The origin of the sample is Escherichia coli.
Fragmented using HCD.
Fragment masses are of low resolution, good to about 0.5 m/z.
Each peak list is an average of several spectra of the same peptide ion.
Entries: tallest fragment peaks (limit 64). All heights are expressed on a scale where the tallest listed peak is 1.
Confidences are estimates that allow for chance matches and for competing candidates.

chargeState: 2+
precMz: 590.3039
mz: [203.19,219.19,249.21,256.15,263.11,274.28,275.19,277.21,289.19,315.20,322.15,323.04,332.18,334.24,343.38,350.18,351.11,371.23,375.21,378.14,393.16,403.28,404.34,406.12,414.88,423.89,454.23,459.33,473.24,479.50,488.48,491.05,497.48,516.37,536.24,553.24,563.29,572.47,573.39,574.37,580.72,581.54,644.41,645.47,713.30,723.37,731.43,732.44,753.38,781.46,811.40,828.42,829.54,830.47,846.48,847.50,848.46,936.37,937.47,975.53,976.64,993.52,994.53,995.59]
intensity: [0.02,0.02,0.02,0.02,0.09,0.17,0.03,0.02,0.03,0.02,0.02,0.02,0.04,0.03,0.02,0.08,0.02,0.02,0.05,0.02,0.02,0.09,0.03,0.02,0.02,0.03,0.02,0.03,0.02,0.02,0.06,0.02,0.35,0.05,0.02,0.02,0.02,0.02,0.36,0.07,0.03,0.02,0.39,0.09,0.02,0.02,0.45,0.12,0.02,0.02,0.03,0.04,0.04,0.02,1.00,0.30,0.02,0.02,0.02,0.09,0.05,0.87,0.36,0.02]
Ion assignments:
mz,ion
274.28,y2
403.28,y3
516.37,y4
573.39,y5
644.41,y6
731.43,y7
846.48,y8
423.89,y8^2+
993.52,y9
497.48,y9^2+
334.24,b3
536.24,b5
256.15,y2-18
828.42,y8-18
829.54,y8-17
975.53,y9-18
404.34,y3 M+1
574.37,y5 M+1
645.47,y6 M+1
732.44,y7 M+1
830.47,y8-17 M+1
847.50,y8 M+1
976.64,y9-18 M+1
994.53,y9 M+1
Suggested sequence: SVFN[+0.9840]SAGLEVR
Confidence: very strong
Modified residues: deamidation on N4
Chemical formula: C51H82N14O18
Calculated monoisotopic mass: 1178.5932 Da
Organism: Escherichia coli